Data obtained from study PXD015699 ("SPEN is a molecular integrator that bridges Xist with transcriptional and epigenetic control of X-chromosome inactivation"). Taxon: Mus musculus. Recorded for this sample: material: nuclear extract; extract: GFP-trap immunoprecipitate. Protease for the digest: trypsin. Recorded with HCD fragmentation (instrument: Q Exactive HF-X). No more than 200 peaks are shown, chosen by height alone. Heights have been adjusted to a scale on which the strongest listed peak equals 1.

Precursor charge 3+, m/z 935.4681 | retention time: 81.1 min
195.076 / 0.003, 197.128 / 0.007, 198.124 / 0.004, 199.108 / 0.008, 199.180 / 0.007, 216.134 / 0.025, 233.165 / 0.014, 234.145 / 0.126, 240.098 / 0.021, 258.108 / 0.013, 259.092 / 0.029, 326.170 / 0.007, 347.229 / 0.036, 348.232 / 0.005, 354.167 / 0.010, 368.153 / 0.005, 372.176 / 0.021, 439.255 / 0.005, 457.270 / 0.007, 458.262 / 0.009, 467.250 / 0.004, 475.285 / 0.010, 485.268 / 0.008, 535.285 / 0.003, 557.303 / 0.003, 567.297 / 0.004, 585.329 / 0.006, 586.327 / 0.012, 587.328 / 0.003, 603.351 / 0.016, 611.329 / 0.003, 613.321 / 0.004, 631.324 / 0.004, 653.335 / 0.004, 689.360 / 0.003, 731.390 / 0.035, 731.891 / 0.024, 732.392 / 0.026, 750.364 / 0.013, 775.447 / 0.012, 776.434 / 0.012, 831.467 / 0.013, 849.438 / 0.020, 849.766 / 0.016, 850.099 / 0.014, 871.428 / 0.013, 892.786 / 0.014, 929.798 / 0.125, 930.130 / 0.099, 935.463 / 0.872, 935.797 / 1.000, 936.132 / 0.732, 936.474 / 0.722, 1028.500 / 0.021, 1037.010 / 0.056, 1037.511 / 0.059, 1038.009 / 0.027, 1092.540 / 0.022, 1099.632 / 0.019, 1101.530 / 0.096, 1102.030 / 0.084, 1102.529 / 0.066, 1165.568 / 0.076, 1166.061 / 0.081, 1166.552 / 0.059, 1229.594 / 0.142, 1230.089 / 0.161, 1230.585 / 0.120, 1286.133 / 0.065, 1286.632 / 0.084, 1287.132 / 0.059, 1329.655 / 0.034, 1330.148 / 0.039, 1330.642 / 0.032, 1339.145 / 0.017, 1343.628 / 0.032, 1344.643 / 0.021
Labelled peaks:
* 234.15 = y2
* 347.23 = y3
* 475.29 = y4
* 603.35 = y5
* 831.47 = y7
* 653.34 = y11²⁺
* 731.39 = y12²⁺
* 849.44 = y21³⁺
* 259.09 = b2
* 372.18 = b3
* 485.27 = b4
* 613.32 = b5
* 1343.63 = b11
* 750.36 = b12²⁺
* 871.43 = b14²⁺
* 1037.01 = b17²⁺
* 1101.53 = b18²⁺
* 1165.57 = b19²⁺
* 1229.59 = b20²⁺
* 1286.13 = b21²⁺
* 1329.66 = b22²⁺
* 216.13 = y2-H2O
* 457.27 = y4-H2O
* 458.26 = y4-NH3
* 585.33 = y5-H2O
* 586.33 = y5-NH3
* 354.17 = b3-H2O
* 467.25 = b4-H2O
* 1028.50 = b17-NH3²⁺
* 1092.54 = b18-H2O²⁺
* 929.80 = precursor-NH3³⁺
* 240.10 = internal EQ-H2O
* 258.11 = internal EQ
* 348.23 = y3+i
* 587.33 = y5-NH3+i
* 731.89 = y12²⁺+i
* 732.39 = y12²⁺+2i
* 849.77 = y21³⁺+i
* 850.10 = y21³⁺+2i
* 930.13 = precursor-NH3³⁺+i
* 1037.51 = b17²⁺+i
* 1038.01 = b17²⁺+2i
* 1102.03 = b18²⁺+i
* 1102.53 = b18²⁺+2i
* 1166.06 = b19²⁺+i
* 1230.09 = b20²⁺+i
* 1230.59 = b20²⁺+2i
* 1286.63 = b21²⁺+i
* 1287.13 = b21²⁺+2i
* 1330.15 = b22²⁺+i
* 1330.64 = b22²⁺+2i
Peptide candidates:
1) EELIQNMDRVDREITMVEQQISK: very strong, 99%
Modified residues: none | Formula: C116H198N34O42S2 | Calculated monoisotopic mass: 2803.3844 Da | Precursor error: -0.7 ppm | Organism: Mus musculus